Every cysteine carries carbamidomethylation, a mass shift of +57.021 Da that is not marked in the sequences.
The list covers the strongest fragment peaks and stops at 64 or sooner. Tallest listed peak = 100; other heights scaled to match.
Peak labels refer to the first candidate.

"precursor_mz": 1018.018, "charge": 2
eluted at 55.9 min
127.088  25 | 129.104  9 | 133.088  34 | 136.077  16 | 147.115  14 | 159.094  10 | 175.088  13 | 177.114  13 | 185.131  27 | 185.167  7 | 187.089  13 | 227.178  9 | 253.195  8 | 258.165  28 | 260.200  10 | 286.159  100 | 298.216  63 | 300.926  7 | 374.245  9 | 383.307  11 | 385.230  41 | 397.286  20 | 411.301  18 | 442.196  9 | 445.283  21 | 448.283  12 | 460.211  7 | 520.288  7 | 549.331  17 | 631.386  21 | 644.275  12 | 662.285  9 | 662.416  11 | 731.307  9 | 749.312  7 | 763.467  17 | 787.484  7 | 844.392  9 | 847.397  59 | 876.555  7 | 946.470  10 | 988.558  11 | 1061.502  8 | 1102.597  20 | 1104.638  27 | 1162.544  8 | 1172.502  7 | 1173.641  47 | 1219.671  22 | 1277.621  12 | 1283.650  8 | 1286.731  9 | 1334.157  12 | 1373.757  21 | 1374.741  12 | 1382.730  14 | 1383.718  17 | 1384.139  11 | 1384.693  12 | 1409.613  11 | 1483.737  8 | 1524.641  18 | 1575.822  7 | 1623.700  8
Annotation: 147.115 y1 +K, 260.200 y2 +L, 374.245 y3 +N, 445.283 y4 +A, 631.386 y6 +SV, 787.484 y8 +GV, 988.558 y10 +SN, 1102.597 y11 +N, 1173.641 y12 +A, 1286.731 y13 +I, 1373.757 y14 +S, 1575.822 y15 +W[Oxidation], 460.211 b5, 662.285 b6 +W[Oxidation], 749.312 b7 +S, 129.104 y1-H2O, 442.196 b5-H2O, 644.275 b6-H2O, 731.307 b7-H2O, 844.392 b8-H2O, 159.094 W immonium
Best candidate: SGDSLW[Oxidation]SIANSNGVSVANLK
Probability: 90%
PTMs: oxidation on W6
Chemical formula: C86H139N25O32
Calculated mass: 2034.0018 Da
Explained intensity: 25%
Bond coverage: 12 of 19
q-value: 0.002
Protein's organism: Carnobacterium maltaromaticum
Measured neutral mass: 2034.021 Da

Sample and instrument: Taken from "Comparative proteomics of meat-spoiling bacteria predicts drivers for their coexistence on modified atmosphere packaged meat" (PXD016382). Sample conditions: material: bacterial cells; medium: meat simulation medium; time: exponential growth phase. The protease here was trypsin. Instrument: Q Exactive HF-X, HCD.